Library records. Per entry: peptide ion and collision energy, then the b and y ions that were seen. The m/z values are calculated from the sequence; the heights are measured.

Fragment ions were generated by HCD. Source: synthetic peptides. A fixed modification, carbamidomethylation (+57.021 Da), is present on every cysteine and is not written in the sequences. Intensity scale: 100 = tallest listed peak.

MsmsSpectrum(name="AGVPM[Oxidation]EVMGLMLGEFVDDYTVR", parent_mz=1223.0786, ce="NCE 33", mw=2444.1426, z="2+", peakList=[(175.119, 32, "y1"), (228.134, 9, "b3"), (274.187, 4, "y2"), (325.187, 4, "b4"), (375.235, 12, "y3"), (538.298, 64, "y4"), (601.265, 7, "b6"), (653.325, 61, "y5"), (700.333, 7, "b7"), (768.352, 21, "y6"), (867.421, 9, "y7"), (1001.479, 6, "b10"), (1014.489, 31, "y8"), (1109.515, 6, "y19++"), (1143.532, 11, "y9"), (1200.553, 100, "y10"), (1313.637, 65, "y11"), (1444.678, 76, "y12"), (1557.762, 18, "y13"), (1614.783, 65, "y14"), (1745.824, 60, "y15"), (1844.892, 11, "y16"), (1973.935, 8, "y17")])

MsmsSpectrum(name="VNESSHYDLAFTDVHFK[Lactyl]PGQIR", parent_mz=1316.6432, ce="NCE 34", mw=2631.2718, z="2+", peakList=[(175.119, 37, "y1"), (343.161, 17, "b3"), (570.336, 100, "y5"), (770.452, 41, "y6"), (817.348, 28, "b7"), (917.520, 29, "y7"), (932.374, 73, "b8"), (1045.458, 24, "b9"), (1054.579, 47, "y8"), (1116.496, 22, "b10"), (1153.648, 62, "y9"), (1369.722, 30, "y11"), (1516.791, 38, "y12"), (1587.828, 49, "y13"), (1700.912, 38, "y14"), (1815.939, 23, "y15")])

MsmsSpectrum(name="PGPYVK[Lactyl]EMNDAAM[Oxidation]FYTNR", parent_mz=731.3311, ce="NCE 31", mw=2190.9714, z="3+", peakList=[(155.081, 41, "b2"), (175.119, 71, "y1"), (252.134, 7, "b3"), (289.162, 13, "y2"), (350.674, 2, "y5++"), (357.695, 16, "b6++"), (390.210, 50, "y3"), (415.198, 47, "b4"), (422.216, 16, "b7++"), (424.192, 3, "y6++"), (459.711, 5, "y7++"), (514.266, 86, "b5"), (544.758, 3, "b9++"), (553.273, 81, "y4"), (602.271, 42, "b10++"), (673.308, 24, "b12++"), (675.284, 1, "y11++"), (700.341, 100, "y5"), (714.382, 74, "b6"), (839.864, 1, "y13++"), (843.425, 27, "b7"), (847.377, 41, "y6"), (918.414, 45, "y7"), (974.465, 19, "b8"), (989.451, 4, "y8"), (1019.456, 2, "y16++"), (1047.967, 4, "y17++"), (1088.508, 7, "b9"), (1104.478, 9, "y9"), (1203.535, 21, "b10"), (1218.521, 4, "y10"), (1274.572, 5, "b11")])

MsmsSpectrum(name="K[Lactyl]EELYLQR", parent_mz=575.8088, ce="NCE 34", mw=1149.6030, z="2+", peakList=[(175.119, 34, "y1"), (303.178, 19, "y2"), (330.166, 28, "b2"), (416.262, 23, "y3"), (459.209, 30, "b3"), (572.293, 4, "b4"), (579.325, 42, "y4"), (692.409, 38, "y5"), (735.356, 1, "b5"), (821.452, 100, "y6"), (848.440, 3, "b6"), (950.494, 56, "y7")])

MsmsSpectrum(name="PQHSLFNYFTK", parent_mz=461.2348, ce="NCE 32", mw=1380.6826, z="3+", peakList=[(147.113, 84, "y1"), (182.092, 26, "b3++"), (225.608, 58, "b4++"), (226.119, 47, "b2"), (248.160, 94, "y2"), (279.650, 5, "y4++"), (282.150, 24, "b5++"), (336.671, 2, "y5++"), (355.685, 17, "b6++"), (363.178, 69, "b3"), (395.229, 93, "y3"), (412.706, 27, "b7++"), (450.210, 92, "b4"), (494.238, 24, "b8++"), (558.292, 82, "y4"), (563.294, 45, "b5"), (618.296, 1, "b10++"), (672.335, 100, "y5"), (710.362, 20, "b6"), (819.404, 84, "y6"), (824.405, 27, "b7"), (932.488, 8, "y7"), (987.468, 3, "b8"), (1019.520, 10, "y8")])

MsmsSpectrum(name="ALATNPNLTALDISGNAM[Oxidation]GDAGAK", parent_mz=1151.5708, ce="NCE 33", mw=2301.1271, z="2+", peakList=[(147.113, 20, "y1"), (185.128, 99, "b2"), (256.166, 39, "b3"), (275.171, 23, "y3"), (346.208, 66, "y4"), (357.213, 23, "b4"), (461.235, 18, "y5"), (471.256, 18, "b5"), (518.257, 42, "y6"), (682.352, 15, "b7"), (736.329, 22, "y8"), (795.436, 21, "b8"), (907.394, 47, "y10"), (994.426, 100, "y11"), (1107.510, 40, "y12"), (1222.537, 77, "y13"), (1335.621, 48, "y14"), (1406.658, 54, "y15"), (1507.706, 60, "y16"), (1831.885, 28, "y19")])